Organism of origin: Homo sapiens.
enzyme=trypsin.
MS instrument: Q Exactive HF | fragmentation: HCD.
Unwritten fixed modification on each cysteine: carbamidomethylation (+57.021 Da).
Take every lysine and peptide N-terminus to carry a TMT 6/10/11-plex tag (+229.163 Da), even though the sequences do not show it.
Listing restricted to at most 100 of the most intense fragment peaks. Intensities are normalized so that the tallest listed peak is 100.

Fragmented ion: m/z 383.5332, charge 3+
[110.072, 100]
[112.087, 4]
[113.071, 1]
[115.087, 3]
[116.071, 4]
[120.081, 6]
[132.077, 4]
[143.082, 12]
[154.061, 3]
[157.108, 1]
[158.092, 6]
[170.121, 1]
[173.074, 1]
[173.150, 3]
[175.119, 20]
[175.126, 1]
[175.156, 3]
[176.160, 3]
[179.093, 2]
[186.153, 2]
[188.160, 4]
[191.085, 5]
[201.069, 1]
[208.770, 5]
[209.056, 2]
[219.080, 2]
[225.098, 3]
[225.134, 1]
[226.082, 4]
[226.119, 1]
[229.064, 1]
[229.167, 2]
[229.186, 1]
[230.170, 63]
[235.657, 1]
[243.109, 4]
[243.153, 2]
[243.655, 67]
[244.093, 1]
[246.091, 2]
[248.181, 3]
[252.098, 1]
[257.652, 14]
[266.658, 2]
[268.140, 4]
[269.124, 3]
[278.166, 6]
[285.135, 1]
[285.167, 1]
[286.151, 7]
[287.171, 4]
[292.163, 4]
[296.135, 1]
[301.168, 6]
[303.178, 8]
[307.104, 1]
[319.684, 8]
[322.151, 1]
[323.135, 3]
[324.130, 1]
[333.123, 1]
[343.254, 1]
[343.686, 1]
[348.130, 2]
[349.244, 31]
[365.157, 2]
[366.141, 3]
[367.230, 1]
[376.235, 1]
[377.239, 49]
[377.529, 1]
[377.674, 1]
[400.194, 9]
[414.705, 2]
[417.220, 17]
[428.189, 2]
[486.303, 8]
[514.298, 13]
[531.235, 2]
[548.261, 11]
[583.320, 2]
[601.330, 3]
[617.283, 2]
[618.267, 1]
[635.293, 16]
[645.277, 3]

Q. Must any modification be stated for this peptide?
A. No modifications to list.

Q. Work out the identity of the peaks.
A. 110.072 Imm-H | 230.170 intact tag | 377.239 b1 | 349.244 a1 | 175.119 y1 | 417.220 y3 | 635.293 y5 | 257.652 b2++ | 514.298 b2 | 548.261 y4 | 400.194 y3-NH3 | 486.303 a2 | 303.178 y2 | 286.151 y2-NH3 | 120.081 Imm-F | 158.092 y1-NH3 | 301.168 b3++ | 191.085 internal-SM-CO | 112.087 Imm-R-NH3 | 243.109 internal-NQ | 292.163 b3-H2O++ | 601.330 b3 | 225.098 internal-HS | 219.080 internal-SM | 246.091 internal-MN | 414.705 b5-H2O++ | 531.235 y4-NH3 | 583.320 b3-H2O | 617.283 y5-H2O | 377.529 prec-H2O+++ | 201.069 internal-SM-H2O | 285.167 y2-H2O | 377.674 y6-H2O++ | 618.267 y5-NH3 | 157.108 y1-H2O | 333.123 internal-SMN

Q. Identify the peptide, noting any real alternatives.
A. FHSMNQR
How sure: firm